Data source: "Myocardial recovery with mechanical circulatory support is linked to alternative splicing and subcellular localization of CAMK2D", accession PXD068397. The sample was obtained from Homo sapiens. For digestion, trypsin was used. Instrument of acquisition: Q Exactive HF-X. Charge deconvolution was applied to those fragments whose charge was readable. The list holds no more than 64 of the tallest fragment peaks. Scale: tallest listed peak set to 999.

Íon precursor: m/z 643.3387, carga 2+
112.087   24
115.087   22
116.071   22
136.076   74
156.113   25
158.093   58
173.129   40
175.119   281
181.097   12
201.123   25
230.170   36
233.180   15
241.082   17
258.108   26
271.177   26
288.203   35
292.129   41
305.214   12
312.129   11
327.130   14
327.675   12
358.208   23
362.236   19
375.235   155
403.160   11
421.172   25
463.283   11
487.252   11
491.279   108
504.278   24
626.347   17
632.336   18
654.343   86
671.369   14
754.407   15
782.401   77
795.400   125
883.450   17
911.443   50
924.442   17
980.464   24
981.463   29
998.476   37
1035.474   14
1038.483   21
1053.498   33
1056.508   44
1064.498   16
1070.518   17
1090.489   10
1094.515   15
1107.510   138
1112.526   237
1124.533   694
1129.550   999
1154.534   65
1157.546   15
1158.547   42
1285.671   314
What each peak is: [(175.119, "y1"), (288.203, "y2"), (375.235, "y3"), (504.278, "y4"), (632.336, "y5"), (795.400, "y6"), (924.442, "y7"), (362.236, "b1"), (491.279, "b2"), (654.343, "b3"), (782.401, "b4"), (911.443, "b5"), (998.476, "b6"), (158.093, "y1-17"), (271.177, "y2-17"), (358.208, "y3-17"), (487.252, "y4-17"), (980.464, "b6-18"), (463.283, "a2"), (626.347, "a3"), (754.407, "a4"), (883.450, "a5"), (1285.671, "p"), (403.160, "EYQ-18 internal"), (421.172, "EYQ internal"), (112.087, "Imm-R-17"), (136.076, "Imm-Y"), (305.214, "cleaved tag"), (981.463, "b6-18 iso1")]
Top hit: [TMTpro]-GEYQESLR
Estimated confidence: near certain, 99%
Modifications: a TMTpro tag on the N-terminus; Formula: C49[13C]7H89N13[15N]2O19; Theoretical neutral mass: 1284.6635 Da; Matched intensity: 39%; Bond coverage: 7 of 7; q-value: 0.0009; From protein: Nestin (NES, P48681); Species: Homo sapiens; Order taken from the database: none